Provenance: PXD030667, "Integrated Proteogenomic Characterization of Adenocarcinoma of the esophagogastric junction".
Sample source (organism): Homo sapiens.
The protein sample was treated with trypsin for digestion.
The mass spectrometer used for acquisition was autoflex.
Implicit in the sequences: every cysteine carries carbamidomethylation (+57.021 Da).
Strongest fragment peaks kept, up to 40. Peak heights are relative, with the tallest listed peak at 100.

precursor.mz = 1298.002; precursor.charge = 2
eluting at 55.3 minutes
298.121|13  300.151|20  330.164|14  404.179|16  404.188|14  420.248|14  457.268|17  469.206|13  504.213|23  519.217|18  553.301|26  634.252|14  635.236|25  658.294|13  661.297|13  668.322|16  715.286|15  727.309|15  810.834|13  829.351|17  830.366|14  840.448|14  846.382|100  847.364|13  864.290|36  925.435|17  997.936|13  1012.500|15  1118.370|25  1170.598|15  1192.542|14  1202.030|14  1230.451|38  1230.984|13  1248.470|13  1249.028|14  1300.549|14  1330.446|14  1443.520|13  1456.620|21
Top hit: TSLSDLNDPIILS[+79.9663]S[+79.9663]DDDDDNDR (prob. 0.45)
Marked peaks: y3 +NDR 404.188, y4 +D 519.217, y5 +D 634.252, y7 +DD 864.290, b8 846.382, b8-17 829.351, b9-18 925.435, precursor-98(2+) 1249.028